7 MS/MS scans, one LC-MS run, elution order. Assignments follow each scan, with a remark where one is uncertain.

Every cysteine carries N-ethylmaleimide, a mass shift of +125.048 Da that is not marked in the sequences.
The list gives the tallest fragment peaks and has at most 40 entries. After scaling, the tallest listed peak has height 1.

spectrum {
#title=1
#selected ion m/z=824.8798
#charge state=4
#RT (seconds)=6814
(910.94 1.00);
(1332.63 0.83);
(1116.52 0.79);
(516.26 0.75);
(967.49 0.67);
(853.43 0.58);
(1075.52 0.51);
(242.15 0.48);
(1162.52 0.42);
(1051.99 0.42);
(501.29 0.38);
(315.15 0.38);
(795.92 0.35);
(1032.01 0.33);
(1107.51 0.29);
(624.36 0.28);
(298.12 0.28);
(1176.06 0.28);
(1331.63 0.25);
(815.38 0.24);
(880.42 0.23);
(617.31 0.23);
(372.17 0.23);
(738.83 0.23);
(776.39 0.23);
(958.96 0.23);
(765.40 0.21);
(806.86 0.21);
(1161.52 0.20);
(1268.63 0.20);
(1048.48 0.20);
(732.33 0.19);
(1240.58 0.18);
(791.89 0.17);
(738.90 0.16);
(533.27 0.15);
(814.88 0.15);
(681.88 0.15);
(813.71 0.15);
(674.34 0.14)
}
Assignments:
501.29  y8(2+)
624.36  y10(2+)
681.88  y11(2+)
738.90  y12(2+)
795.92  y13(2+)
853.43  y14(2+)
910.94  y15(2+)
967.49  y16(2+)
1032.01  y17(2+)
1075.52  y18(2+)
1176.06  y20(2+)
1240.58  y21(2+)
Proposed peptide: AAASGGDNTAENSSELDDNNDFVPVLSHHRR via the M+1 peak [fairly confident]
Theoretical neutral mass: 3294.4886 Da | Bond coverage: 12 of 30

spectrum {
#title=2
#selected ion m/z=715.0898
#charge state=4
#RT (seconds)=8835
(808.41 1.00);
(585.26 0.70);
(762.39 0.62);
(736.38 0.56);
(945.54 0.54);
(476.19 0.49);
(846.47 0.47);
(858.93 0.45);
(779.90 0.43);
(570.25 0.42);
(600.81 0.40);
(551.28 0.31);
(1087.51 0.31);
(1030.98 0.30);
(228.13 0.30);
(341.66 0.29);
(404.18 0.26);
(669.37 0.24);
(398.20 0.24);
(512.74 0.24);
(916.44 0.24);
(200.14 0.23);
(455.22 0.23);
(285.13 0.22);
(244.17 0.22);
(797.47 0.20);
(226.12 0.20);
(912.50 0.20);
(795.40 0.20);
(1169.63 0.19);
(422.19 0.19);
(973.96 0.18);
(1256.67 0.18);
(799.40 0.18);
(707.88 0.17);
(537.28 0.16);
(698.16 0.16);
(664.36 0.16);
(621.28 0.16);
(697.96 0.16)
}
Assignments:
669.37  y5
797.47  y6
912.50  y7
1169.63  y10
1256.67  y11
664.36  y12(2+)
707.88  y13(2+)
736.38  y14(2+)
779.90  y15(2+)
808.41  y16(2+)
858.93  y17(2+)
916.44  y18(2+)
973.96  y19(2+)
1030.98  y20(2+)
285.13  b2
422.19  b3
585.26  b4
341.66  b5(2+)
795.40  b6
398.20  b6(2+)
455.22  b7(2+)
512.74  b8(2+)
570.25  b9(2+)
799.40  y16-H2O(2+)
404.18  b3-H2O
200.14  LN-CO internal
228.13  LN internal
Proposed peptide: HFHYPLNDDTGSGSASSGLDKFAYLR via the M+2 peak [confident]
Theoretical neutral mass: 2854.3311 Da | Bond coverage: 18 of 25

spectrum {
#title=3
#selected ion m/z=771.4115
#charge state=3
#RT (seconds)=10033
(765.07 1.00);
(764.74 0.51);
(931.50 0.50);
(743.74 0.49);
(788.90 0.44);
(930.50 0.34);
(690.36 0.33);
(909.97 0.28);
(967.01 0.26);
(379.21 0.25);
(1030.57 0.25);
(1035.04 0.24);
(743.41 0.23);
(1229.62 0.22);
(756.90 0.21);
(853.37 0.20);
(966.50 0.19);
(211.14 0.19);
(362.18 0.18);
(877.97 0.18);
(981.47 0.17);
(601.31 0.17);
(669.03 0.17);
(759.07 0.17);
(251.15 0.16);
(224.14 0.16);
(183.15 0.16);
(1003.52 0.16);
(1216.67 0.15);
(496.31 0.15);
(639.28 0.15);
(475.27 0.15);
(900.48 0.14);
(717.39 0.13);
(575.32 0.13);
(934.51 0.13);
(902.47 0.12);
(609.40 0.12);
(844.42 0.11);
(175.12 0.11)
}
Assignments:
175.12  y1
639.28  y5
853.37  y7
981.47  y8
788.90  y14(2+)
909.97  y16(2+)
966.50  y17(2+)
1035.04  y18(2+)
690.36  y18(3+)
379.21  b3
1216.67  b11
756.90  y14-CH4SO(2+)
844.42  y15-H2O(2+)
877.97  y16-CH4SO(2+)
934.51  y17-CH4SO(2+)
224.14  b2-H2O
362.18  b3-NH3
475.27  b4-NH3
717.39  b6-NH3
764.74  precursor-H2O(3+)
765.07  precursor-NH3(3+)
183.15  PL-CO internal
211.14  PL internal
251.15  LH internal
967.01  y17(2+) M+1
Proposed peptide: QLHLLEPLGNTLKDVSETM[Oxidation]R via the M+2 peak [fairly confident]
Theoretical neutral mass: 2309.2049 Da | Bond coverage: 9 of 19

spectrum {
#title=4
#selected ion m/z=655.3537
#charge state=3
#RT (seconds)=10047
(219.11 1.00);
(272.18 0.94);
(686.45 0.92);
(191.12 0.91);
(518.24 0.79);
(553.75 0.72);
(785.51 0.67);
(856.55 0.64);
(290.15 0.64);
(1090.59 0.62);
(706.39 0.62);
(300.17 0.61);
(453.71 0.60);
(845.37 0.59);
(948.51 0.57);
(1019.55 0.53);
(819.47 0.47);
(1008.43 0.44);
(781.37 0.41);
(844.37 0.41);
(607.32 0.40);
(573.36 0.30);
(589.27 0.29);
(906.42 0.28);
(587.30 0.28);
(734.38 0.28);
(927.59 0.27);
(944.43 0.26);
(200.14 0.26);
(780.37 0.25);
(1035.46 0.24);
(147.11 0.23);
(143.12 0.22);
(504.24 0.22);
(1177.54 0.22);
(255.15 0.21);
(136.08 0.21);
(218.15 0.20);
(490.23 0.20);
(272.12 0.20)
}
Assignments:
147.11  y1
218.15  y2
573.36  y5
686.45  y6
785.51  y7
856.55  y8
927.59  y9
587.30  b6
734.38  b7
906.42  b9
453.71  b9(2+)
1035.46  b10
518.24  b10(2+)
553.75  b11(2+)
1177.54  b12
589.27  b12(2+)
200.14  y2-H2O
143.12  a2
272.12  EAA internal
290.15  AAF internal
Proposed peptide: AVHHAAFGDEAAVIEILAK via the M+2 peak [confident]
Theoretical neutral mass: 1961.0371 Da | Bond coverage: 10 of 18

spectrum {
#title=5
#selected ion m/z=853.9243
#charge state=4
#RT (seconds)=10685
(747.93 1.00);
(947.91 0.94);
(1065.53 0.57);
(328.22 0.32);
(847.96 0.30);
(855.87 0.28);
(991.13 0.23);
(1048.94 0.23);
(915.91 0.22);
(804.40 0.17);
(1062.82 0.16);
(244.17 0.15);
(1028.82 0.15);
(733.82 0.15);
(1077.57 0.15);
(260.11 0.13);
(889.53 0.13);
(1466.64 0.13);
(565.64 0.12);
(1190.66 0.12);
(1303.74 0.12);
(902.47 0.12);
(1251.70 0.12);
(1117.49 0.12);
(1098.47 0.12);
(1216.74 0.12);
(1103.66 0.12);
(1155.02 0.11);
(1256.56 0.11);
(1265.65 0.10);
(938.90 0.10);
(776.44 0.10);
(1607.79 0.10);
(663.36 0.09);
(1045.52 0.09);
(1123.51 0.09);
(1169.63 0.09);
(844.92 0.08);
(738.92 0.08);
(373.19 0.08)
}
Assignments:
1117.49  y11
1466.64  y14
733.82  y14(2+)
855.87  y16(2+)
947.91  y18(2+)
1048.94  y20(2+)
1098.47  y21(2+)
1155.02  y22(2+)
991.13  y29(3+)
1028.82  y30(3+)
328.22  b3
1103.66  b11
1216.74  b12
915.91  y18-CH4SO(2+)
938.90  y18-H2O(2+)
Proposed peptide: TLLLGNGLHALIVSDPSPM[Oxidation]PHDGFTTSESSSSK via the M+1 peak [fairly confident]
Theoretical neutral mass: 3410.6664 Da | Bond coverage: 9 of 32

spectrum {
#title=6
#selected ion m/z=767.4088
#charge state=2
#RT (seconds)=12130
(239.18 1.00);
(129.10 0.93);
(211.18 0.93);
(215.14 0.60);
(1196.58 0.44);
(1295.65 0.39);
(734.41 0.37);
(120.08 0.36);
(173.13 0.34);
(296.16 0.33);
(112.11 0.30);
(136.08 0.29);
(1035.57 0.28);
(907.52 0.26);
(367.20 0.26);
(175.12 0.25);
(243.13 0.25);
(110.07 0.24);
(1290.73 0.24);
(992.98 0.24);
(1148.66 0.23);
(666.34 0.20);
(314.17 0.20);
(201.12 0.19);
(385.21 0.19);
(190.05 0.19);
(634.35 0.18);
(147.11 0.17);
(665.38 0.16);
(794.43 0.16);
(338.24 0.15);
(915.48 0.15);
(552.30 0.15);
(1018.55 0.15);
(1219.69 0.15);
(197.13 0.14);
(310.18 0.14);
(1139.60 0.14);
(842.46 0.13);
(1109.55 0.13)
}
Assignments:
147.11  y1
1109.55  y10
1196.58  y11
1295.65  y12
239.18  b2
338.24  b3
129.10  y1-H2O
211.18  a2
120.08  immonium F
Proposed peptide: [Delta:H(2)C(2)]-VLVSSNFESVALDK [doubtful]

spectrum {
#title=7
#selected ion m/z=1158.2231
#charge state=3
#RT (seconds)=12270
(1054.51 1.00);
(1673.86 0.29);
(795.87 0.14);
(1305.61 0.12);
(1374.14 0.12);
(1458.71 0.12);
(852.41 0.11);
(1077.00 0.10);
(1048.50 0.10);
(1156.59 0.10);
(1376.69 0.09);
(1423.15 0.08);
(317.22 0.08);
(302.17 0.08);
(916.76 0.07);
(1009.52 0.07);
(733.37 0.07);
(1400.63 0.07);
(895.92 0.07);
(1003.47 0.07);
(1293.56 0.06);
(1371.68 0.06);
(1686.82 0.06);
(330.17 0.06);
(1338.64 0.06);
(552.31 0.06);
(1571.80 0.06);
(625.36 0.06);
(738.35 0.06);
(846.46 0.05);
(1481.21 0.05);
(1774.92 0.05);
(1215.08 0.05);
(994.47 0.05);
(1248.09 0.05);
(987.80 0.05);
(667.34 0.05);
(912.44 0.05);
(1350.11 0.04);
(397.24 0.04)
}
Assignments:
1293.56  y22(2+)
1350.11  y23(2+)
1400.63  y24(2+)
330.17  b3
302.17  a3
Proposed peptide: TLDVELTLDNEDQEYDFVDASNEVIGDQKR via the M+2 peak [tentative]

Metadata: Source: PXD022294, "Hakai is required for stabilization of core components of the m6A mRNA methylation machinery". Taxon: Drosophila melanogaster. Conditions of this sample: strain: S2R+; material: cells; genotype: control knockdown (lacZ dsRNA). The enzyme used for digestion was trypsin. How were the spectra acquired? On Q Exactive Plus, using HCD.